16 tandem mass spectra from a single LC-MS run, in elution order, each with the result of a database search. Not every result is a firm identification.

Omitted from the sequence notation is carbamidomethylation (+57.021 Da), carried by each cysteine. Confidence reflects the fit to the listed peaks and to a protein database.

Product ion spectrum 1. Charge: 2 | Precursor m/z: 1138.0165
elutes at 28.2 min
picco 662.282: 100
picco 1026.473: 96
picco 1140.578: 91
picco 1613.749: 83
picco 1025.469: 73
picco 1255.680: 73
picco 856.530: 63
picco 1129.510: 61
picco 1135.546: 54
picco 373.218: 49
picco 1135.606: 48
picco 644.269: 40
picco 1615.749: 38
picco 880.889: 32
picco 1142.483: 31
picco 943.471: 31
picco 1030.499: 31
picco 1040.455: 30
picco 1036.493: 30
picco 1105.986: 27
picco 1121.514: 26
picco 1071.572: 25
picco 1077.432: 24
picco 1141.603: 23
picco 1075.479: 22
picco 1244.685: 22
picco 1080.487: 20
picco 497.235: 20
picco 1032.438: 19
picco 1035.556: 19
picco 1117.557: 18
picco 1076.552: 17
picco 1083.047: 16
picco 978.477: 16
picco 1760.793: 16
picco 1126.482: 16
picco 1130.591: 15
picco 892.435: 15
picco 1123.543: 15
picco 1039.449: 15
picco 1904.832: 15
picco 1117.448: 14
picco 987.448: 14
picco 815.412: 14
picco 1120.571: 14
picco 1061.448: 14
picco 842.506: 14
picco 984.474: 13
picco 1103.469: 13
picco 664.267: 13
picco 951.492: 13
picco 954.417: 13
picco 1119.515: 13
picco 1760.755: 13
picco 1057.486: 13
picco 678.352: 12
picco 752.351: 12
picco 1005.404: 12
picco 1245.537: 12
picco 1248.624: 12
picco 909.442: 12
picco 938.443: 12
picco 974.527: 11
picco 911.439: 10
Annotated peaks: 373.218 = y_3+ +PTR, 943.471 = y_8+, 1030.499 = y_9+ +S, 1613.749 = y_15+, 1760.793 = y_16+ +M[Oxidation], 880.889 = y_16++, 662.282 = b_6+, 1032.438 = b_10+, 1245.537 = b_12+ +NV, 497.235 = b_5-H2O+, 644.269 = b_6-H2O+, 1129.510 = p-NH3++
Proposed peptide: ESANLM[Oxidation]PGSENVSENAQQPTR - probable, 90%

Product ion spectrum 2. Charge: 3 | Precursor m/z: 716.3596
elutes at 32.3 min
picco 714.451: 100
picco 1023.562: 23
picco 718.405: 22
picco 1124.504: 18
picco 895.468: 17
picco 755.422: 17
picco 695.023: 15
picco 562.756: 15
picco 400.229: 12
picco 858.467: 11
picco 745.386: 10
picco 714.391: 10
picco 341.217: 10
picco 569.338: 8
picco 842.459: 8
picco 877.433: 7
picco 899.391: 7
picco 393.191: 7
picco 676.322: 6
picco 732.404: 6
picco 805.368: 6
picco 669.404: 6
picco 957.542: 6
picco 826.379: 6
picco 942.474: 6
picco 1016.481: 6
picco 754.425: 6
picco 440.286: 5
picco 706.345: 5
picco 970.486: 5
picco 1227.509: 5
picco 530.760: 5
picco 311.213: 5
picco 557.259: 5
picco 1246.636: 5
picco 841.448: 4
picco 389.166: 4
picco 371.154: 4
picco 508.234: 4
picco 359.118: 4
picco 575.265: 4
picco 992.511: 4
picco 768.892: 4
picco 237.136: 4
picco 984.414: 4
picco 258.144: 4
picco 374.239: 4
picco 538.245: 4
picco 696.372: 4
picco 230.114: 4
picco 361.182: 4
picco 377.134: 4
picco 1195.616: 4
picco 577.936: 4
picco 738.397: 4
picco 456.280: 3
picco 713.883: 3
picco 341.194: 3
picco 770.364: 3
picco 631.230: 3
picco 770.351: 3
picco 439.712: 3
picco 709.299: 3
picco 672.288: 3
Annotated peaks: 393.191 = y_3+ +AM[Oxidation]R, 770.351 = y_6+ +VYD, 899.391 = y_7+ +E, 1124.504 = y_9+ +PQ, 562.756 = y_9++, 569.338 = b_5+, 732.404 = b_6+ +Y, 895.468 = b_7+ +Y, 1023.562 = b_8+ +K, 530.760 = y_9-CH4SO++, 714.391 = b_6-H2O+, 695.023 = p-CH4SO+++
Proposed peptide: RVEAIYYKPQEVYDAM[Oxidation]R - probable, 90%

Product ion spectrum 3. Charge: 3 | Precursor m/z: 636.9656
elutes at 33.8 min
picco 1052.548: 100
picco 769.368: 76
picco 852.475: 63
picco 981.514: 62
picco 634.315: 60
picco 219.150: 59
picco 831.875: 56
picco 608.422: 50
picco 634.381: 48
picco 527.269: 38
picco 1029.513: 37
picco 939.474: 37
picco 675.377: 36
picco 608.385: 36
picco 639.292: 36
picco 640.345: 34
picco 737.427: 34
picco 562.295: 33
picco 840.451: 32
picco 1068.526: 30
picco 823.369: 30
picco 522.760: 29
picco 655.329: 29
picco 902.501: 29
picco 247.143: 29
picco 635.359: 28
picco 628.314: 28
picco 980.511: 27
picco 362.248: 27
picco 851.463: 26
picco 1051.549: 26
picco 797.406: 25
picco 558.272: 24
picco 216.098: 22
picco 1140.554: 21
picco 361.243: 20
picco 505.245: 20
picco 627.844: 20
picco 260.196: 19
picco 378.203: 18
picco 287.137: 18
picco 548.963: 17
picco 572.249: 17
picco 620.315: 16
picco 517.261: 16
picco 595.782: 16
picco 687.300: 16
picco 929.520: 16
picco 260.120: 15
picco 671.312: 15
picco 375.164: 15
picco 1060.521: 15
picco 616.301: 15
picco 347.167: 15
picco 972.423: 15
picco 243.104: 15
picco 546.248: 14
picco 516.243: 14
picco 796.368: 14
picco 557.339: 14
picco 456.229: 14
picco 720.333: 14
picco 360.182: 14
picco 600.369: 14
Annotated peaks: 456.229 = y_4+, 527.269 = y_5+ +A, 655.329 = y_6+ +Q, 769.368 = y_7+ +N, 939.474 = y_9+ +GI, 1068.526 = y_10+ +E, 671.312 = y_13++ +SDA, 831.875 = y_16++ +SSF, 247.143 = b_2+ +FV, 823.369 = b_8-H2O+, 219.150 = a_2+, 216.098 = internal ASG, 287.137 = internal QAS
Proposed peptide: FVSSFSDAEGINQASGHR - probable, 90%

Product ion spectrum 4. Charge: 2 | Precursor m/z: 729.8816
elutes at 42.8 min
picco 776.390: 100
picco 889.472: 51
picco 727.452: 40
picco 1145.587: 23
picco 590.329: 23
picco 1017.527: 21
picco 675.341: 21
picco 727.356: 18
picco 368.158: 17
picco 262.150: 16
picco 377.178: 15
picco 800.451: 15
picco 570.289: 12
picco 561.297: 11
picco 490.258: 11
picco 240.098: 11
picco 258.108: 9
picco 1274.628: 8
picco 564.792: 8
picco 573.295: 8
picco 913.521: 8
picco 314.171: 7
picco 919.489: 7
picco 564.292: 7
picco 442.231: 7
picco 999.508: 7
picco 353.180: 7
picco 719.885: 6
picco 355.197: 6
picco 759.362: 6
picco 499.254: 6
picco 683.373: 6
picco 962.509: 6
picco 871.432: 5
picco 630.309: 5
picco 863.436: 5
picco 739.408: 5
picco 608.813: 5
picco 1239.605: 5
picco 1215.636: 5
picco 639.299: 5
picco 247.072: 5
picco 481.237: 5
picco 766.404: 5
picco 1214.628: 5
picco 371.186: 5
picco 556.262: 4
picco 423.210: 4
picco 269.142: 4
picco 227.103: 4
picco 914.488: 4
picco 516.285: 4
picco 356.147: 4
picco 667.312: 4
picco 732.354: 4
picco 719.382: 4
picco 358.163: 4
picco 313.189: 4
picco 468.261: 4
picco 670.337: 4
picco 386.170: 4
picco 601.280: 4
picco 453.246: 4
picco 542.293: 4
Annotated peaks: 262.150 = y_2+ +SR, 377.178 = y_3+ +D, 490.258 = y_4+ +I, 561.297 = y_5+ +A, 675.341 = y_6+ +N, 776.390 = y_7+ +T, 889.472 = y_8+ +I, 1017.527 = y_9+ +Q, 1145.587 = y_10+ +Q, 573.295 = y_10++, 1274.628 = y_11+ +E, 314.171 = b_3+ +ALE, 442.231 = b_4+ +Q, 570.289 = b_5+ +Q, 683.373 = b_6+ +I, 759.362 = y_7-NH3+, 999.508 = y_9-H2O+, 564.292 = y_10-H2O++, 564.792 = y_10-NH3++, 766.404 = b_7-H2O+, 542.293 = a_5+, 240.098 = internal EQ-H2O, 258.108 = internal EQ, 499.254 = internal LEQQ
Proposed peptide: ALEQQITNAIDSR - confident, 99%

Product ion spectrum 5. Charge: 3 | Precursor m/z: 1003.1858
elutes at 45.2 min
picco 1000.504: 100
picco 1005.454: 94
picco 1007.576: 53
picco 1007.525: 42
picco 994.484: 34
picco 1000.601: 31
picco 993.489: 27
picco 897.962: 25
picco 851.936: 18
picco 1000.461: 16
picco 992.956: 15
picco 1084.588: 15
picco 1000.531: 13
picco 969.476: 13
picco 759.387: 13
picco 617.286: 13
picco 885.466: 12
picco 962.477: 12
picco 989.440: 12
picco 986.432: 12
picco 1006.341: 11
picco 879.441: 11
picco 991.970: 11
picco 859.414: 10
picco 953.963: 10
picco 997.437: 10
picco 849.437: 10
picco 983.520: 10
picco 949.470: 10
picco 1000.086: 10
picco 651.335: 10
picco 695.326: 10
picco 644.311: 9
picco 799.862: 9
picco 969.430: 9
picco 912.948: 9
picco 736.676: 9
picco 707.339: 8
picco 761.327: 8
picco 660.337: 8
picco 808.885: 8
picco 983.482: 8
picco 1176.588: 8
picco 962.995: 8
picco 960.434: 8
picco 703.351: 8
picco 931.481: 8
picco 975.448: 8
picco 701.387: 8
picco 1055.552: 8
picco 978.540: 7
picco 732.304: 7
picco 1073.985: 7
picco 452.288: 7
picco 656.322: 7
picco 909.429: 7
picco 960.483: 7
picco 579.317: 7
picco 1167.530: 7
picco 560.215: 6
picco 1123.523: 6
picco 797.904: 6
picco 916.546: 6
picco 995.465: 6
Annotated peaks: 1084.588 = y_10+, 960.483 = y_28+++, 885.466 = b_9+, 797.904 = b_16++, 897.962 = b_18++ +TV, 962.477 = b_19++ +E, 953.963 = b_19-NH3++
Proposed peptide: KGGGTIELEPSLTHSSTVEPTLAPMAVER - possible, 60%

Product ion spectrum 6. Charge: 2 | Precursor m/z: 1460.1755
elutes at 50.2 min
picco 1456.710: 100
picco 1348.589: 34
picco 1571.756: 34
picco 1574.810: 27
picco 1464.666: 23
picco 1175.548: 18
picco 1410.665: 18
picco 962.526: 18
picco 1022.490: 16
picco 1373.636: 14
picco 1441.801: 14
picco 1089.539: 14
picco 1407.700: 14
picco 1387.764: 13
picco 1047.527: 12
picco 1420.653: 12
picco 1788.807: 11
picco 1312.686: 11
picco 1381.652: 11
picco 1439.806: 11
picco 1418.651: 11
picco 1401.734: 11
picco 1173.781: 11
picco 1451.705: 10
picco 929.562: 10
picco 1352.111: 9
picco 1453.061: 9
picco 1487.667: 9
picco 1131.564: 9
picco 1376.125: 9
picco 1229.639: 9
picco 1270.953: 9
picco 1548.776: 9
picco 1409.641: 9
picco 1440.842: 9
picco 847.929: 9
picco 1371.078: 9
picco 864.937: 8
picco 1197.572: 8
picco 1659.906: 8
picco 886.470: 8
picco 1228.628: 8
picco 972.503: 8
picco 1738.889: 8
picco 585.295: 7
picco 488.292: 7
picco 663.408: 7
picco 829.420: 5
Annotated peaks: 488.292 = y_4+, 1131.564 = y_10+, 1571.756 = y_14+, 1348.589 = b_12+, 1788.807 = b_16+, 585.295 = y_5-NH3+, 1456.710 = y_13-H2O+
Proposed peptide: ALEEQYGGEEELPQTNPGFNNNPPFK - possible, 60%

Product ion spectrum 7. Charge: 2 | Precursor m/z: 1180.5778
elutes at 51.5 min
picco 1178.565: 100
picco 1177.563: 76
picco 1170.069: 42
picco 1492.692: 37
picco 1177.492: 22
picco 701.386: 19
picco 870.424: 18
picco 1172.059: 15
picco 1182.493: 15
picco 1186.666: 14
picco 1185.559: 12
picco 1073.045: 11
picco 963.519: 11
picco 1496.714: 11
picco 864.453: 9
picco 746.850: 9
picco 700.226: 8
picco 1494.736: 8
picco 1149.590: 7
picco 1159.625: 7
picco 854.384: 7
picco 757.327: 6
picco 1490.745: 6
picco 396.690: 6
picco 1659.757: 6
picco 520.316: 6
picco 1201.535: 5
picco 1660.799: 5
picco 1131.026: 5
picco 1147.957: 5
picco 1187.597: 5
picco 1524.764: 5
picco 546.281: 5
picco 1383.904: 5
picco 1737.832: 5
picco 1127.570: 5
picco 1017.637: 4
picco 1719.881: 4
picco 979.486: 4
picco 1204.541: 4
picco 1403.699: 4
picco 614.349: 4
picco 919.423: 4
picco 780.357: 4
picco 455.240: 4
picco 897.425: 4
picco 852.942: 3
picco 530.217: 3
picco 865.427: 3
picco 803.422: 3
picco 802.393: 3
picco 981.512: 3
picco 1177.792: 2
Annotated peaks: 614.349 = y_5+, 701.386 = y_6+ +S, 864.453 = y_7+ +Y, 963.519 = y_8+ +V, 1159.625 = y_10+ +PV, 1403.699 = y_12+ +ED, 1490.745 = y_13+ +S, 530.217 = b_5+, 757.327 = b_7+ +LN, 870.424 = b_8+ +I, 1201.535 = b_11+ +SED, 1496.714 = b_14+ +PVV, 1659.757 = b_15+ +Y, 1172.059 = p-NH3++
Proposed peptide: SEPSELNISEDPVVYSPQEIK - probable, 90%

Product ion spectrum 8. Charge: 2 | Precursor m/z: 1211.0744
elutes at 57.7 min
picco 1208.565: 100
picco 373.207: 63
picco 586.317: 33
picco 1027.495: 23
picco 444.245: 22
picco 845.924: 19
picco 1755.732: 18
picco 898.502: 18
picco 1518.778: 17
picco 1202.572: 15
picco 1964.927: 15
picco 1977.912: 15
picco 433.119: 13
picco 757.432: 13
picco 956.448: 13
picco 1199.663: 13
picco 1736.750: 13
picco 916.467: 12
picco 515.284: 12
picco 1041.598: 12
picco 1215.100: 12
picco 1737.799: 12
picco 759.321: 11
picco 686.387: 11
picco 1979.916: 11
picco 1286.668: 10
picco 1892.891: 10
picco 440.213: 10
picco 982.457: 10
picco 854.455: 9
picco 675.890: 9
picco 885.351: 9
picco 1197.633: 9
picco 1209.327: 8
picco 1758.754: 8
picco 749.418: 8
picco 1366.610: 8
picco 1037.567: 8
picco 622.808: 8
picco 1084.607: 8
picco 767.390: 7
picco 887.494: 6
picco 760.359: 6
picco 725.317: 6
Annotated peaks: 373.207 = y_3+ +PEK, 444.245 = y_4+ +A, 515.284 = y_5+ +A, 586.317 = y_6+ +A, 898.502 = y_10+, 1199.663 = y_13+ +TTV, 1518.778 = y_16+ +GDF, 1892.891 = y_20+, 982.457 = y_21++ +A, 759.321 = b_8+, 1736.750 = b_19+, 1977.912 = b_22+ +VAA, 440.213 = b_5-H2O+, 885.351 = b_10-H2O+, 1202.572 = p-NH3++
Proposed peptide: ADATVADDGSGDFTTVAAAVAAAPEK - probable, 90%

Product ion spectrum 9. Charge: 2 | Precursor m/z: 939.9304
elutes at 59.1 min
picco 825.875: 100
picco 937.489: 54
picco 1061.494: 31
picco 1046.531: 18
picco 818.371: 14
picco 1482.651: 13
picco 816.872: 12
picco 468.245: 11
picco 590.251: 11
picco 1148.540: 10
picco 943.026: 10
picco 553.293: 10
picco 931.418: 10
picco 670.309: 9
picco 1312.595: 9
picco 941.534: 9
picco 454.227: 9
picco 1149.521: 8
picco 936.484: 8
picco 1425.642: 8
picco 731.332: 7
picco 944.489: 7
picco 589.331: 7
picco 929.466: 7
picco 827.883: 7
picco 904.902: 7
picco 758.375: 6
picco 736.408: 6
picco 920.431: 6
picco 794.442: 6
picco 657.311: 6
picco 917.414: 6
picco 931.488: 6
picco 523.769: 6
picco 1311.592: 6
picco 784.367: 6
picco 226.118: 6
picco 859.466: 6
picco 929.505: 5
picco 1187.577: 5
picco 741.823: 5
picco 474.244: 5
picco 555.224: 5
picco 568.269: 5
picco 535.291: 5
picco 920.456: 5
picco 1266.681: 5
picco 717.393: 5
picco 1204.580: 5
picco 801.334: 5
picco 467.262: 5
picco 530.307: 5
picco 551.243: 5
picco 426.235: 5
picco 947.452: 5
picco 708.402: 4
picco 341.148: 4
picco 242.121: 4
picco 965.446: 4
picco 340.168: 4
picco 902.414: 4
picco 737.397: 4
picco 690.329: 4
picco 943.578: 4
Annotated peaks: 468.245 = y_4+, 670.309 = y_6+ +SD, 1061.494 = y_9+ +PFF, 1148.540 = y_10+ +S, 1311.592 = y_11+ +Y, 1425.642 = y_12+ +N, 1482.651 = y_13+ +G, 741.823 = y_13++, 825.875 = y_15++ +PA, 454.227 = b_5+, 568.269 = b_6+ +N, 731.332 = b_7+ +Y, 818.371 = b_8+ +S, 816.872 = y_15-H2O++, 551.243 = b_6-NH3+, 801.334 = b_8-NH3+, 426.235 = a_5+, 931.418 = p-NH3++, 226.118 = internal PAG, 1312.595 = y_11+ isotope
Proposed peptide: DLPAGNYSPFFSDSYAK - confident, 99%

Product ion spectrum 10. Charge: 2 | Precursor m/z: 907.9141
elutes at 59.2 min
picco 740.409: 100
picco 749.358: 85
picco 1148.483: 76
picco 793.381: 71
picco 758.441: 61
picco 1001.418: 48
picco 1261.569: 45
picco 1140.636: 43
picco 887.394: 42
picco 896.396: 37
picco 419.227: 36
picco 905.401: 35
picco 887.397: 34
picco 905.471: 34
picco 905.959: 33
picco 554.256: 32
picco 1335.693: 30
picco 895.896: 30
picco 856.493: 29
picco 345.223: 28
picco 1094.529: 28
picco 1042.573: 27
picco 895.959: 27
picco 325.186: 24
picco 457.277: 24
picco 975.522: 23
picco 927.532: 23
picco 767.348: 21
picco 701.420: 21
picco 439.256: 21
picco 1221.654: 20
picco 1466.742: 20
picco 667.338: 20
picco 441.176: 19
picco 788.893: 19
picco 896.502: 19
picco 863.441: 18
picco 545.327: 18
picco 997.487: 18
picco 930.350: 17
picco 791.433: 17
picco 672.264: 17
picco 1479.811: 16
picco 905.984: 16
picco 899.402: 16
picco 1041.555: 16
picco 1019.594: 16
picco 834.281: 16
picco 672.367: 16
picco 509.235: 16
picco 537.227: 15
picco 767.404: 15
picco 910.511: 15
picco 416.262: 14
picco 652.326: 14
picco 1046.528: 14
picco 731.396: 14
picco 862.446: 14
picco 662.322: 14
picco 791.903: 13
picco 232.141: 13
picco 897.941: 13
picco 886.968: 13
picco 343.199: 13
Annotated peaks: 767.348 = y_6+, 1001.418 = y_8+ +SM[Oxidation], 1148.483 = y_9+ +F, 1261.569 = y_10+ +L, 793.381 = y_13++ +PNL, 441.176 = b_4+, 554.256 = b_5+ +L, 667.338 = b_6+ +L, 537.227 = b_5-NH3+, 899.402 = p-NH3++, 325.186 = internal PNL, 672.367 = internal PNLLFS
Proposed peptide: DNPNLLFSM[Oxidation]CGFEVR - probable, 90%

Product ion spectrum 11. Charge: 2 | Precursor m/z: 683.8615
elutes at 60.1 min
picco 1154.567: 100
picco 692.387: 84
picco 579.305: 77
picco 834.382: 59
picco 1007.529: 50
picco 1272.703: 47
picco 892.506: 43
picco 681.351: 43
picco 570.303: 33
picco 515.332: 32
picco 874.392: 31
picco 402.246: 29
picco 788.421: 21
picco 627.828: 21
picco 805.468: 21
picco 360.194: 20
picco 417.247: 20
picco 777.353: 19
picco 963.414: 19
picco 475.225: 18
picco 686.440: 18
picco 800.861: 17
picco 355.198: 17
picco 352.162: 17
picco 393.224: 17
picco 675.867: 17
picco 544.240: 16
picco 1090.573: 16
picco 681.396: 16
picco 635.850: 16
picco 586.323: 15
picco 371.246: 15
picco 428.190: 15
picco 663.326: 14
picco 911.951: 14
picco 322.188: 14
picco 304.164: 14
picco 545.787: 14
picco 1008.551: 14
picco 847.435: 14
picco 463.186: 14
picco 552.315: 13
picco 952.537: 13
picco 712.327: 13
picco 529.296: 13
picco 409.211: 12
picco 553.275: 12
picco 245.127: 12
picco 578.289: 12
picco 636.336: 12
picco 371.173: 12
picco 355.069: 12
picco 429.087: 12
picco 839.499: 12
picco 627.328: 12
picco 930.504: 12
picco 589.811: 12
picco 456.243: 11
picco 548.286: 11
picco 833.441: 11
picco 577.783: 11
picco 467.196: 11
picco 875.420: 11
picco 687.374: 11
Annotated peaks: 322.188 = y_2+ +FR, 393.224 = y_3+ +A, 579.305 = y_4+ +W, 692.387 = y_5+ +I, 805.468 = y_6+ +I, 892.506 = y_7+ +S, 1007.529 = y_8+ +D, 1154.567 = y_9+ +M[Oxidation], 577.783 = y_9++, 627.328 = y_10++ +V, 360.194 = b_3+ +LVM[Oxidation], 475.225 = b_4+ +D, 788.421 = b_7+ +SII, 1090.573 = y_9-CH4SO+, 545.787 = y_9-CH4SO++, 544.240 = b_5-H2O+, 463.186 = internal M[Oxidation]DSI, 578.289 = y_9++ isotope
Proposed peptide: LVM[Oxidation]DSIIWAFR - confident, 99%

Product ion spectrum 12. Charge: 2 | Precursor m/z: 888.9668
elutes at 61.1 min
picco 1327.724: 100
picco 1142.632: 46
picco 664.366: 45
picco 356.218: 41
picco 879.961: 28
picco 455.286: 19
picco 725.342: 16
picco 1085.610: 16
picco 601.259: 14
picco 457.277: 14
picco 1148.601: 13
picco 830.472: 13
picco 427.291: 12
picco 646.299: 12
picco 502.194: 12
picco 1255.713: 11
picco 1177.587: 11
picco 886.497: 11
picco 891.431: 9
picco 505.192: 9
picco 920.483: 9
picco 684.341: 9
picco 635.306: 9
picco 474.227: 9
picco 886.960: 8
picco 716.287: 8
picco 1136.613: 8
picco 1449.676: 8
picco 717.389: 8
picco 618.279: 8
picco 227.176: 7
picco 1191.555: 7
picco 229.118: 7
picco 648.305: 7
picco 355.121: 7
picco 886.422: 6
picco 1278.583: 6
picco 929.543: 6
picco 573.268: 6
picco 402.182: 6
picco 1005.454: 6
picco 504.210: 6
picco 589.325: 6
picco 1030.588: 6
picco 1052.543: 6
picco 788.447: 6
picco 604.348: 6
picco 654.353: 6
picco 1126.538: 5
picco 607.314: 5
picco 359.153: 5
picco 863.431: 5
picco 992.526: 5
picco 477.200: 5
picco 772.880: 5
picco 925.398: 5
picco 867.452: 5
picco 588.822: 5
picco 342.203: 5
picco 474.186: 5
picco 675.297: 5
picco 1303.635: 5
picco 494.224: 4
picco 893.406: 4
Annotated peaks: 788.447 = y_6+, 1085.610 = y_9+ +PVT, 1142.632 = y_10+ +G, 1255.713 = y_11+ +L, 359.153 = b_3+ +QET, 635.306 = b_5+ +YL, 504.210 = b_4-H2O+, 505.192 = b_4-NH3+, 618.279 = b_5-NH3+, 675.297 = b_6-NH3+, 879.961 = p-H2O++
Proposed peptide: QETYLGPVTWNSLLR - probable, 90%

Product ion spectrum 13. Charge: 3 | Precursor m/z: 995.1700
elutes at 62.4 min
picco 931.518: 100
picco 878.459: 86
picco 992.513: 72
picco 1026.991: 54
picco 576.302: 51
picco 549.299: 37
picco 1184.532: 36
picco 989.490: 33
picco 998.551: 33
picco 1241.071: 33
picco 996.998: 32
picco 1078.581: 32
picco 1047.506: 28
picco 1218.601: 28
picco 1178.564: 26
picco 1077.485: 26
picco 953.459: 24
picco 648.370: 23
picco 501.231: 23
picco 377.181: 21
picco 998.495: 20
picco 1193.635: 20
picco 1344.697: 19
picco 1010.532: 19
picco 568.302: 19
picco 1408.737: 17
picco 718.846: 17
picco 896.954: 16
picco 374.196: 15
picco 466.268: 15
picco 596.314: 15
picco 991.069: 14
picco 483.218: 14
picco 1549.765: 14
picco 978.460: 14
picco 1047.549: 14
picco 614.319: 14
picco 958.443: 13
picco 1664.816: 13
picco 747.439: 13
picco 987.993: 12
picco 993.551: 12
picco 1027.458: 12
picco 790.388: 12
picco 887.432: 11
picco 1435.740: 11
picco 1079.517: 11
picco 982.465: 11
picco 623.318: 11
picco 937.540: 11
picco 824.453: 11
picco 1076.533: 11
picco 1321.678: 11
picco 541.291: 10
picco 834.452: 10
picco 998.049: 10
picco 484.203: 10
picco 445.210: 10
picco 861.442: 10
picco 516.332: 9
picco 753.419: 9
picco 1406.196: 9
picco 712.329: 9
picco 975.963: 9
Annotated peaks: 549.299 = y_5+, 648.370 = y_6+ +V, 747.439 = y_7+ +V, 834.452 = y_8+ +S, 931.518 = y_9+ +P, 466.268 = y_9++, 1078.581 = y_10+ +F, 623.318 = b_6+, 718.846 = b_13++, 1549.765 = b_14+ +I, 953.459 = b_17++ +NQN, 1026.991 = b_18++ +F, 887.432 = b_16-H2O++, 989.490 = p-NH3+++
Proposed peptide: IVHASDPLQSMQEINQNFPSVVSSLSR - probable, 90%

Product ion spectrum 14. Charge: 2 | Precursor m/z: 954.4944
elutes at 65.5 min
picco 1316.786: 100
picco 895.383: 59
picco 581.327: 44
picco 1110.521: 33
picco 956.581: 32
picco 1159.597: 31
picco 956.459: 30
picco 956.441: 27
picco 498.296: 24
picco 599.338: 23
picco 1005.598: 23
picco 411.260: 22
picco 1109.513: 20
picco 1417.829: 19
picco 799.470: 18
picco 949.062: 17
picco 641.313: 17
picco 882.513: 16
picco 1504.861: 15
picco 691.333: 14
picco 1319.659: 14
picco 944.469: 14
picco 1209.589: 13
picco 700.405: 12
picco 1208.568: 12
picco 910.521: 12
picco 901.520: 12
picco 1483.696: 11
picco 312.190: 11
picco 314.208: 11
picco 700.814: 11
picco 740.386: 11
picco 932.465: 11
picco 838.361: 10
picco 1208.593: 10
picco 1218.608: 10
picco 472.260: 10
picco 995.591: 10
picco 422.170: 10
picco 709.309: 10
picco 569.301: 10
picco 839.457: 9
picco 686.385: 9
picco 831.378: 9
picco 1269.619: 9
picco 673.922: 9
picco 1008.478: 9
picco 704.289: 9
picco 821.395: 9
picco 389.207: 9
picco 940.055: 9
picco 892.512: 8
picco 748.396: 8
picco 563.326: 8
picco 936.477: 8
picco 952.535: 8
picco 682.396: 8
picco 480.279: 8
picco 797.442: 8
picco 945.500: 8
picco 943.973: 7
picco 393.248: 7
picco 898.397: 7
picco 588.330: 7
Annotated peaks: 709.309 = y_6+, 838.361 = y_7+ +E, 895.383 = y_8+ +G, 1008.478 = y_9+ +L, 1109.513 = y_10+ +T, 1208.593 = y_11+ +V, 314.208 = b_3+ +SLL, 700.405 = b_6+ +ICL, 799.470 = b_7+ +V, 831.378 = y_8-CH4SO+, 944.469 = y_9-CH4SO+, 569.301 = b_5-H2O+, 682.396 = b_6-H2O+, 882.513 = b_8-H2O+, 995.591 = b_9-H2O+, 945.500 = p-H2O++, 1209.589 = y_11+ isotope
Proposed peptide: SLLICLVTLGEM[Oxidation]ESAQK - probable, 90%

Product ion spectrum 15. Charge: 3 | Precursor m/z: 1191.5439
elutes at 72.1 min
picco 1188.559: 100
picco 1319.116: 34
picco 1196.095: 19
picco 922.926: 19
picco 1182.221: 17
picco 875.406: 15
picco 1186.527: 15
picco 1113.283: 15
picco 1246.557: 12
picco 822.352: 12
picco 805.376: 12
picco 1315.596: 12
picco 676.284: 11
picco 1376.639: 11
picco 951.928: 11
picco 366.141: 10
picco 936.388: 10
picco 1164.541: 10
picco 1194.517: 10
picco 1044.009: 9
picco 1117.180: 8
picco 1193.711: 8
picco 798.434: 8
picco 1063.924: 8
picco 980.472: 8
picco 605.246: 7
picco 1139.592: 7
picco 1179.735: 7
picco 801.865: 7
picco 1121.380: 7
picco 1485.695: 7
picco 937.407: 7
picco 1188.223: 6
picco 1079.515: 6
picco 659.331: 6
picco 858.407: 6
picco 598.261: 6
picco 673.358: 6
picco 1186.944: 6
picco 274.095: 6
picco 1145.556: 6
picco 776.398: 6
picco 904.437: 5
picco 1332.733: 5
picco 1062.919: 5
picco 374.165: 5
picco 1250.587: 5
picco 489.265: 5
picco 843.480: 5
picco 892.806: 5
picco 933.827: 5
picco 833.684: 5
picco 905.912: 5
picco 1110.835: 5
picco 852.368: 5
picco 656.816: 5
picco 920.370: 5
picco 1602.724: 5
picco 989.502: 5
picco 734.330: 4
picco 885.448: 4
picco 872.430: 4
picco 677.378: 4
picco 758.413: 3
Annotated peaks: 489.265 = y_4+, 875.406 = y_8+, 1602.724 = y_15+, 801.865 = y_15++, 858.407 = y_16++ +L, 1319.116 = y_24++, 822.352 = b_7+, 936.388 = b_8+ +N, 1246.557 = b_11+ +PNV
Proposed peptide: SCDQIAFNPNVFTDFTLGGNQEEIAADEENVK - possible, 60%

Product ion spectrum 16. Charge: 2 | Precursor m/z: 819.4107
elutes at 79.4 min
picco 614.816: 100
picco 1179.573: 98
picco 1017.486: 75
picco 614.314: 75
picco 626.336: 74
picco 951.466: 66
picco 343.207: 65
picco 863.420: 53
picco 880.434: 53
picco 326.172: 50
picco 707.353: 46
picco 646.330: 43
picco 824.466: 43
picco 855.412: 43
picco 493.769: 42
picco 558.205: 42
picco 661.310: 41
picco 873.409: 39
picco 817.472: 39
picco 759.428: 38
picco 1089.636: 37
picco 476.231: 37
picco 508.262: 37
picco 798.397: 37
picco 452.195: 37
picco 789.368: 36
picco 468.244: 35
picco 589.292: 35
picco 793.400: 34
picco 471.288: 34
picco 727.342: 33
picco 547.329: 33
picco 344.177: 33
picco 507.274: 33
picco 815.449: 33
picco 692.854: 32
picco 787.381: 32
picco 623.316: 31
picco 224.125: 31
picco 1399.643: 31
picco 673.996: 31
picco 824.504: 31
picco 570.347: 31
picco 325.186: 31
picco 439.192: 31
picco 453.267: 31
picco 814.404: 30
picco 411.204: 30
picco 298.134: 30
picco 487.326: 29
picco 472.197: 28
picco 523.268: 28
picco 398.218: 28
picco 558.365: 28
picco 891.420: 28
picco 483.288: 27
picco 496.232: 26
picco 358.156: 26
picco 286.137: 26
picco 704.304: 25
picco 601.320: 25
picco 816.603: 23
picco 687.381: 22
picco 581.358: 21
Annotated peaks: 661.310 = y_6+, 789.368 = y_7+ +Q, 1017.486 = y_9+ +DL, 614.314 = y_11++ +PL, 707.353 = y_12++ +W, 411.204 = b_3+ +[Gln->pyro-Glu]-QIW, 508.262 = b_4+ +P, 614.816 = y_11++ isotope
Proposed peptide: [Gln->pyro-Glu]-QIWPLDLQVDDQGK - probable, 90%

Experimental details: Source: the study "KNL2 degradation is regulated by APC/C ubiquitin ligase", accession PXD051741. The sample derives from Arabidopsis thaliana. Recorded for this sample: extract: IgG bead affinity purification, in-gel tryptic digest. Digested with trypsin. Mass spectrometer: maXis.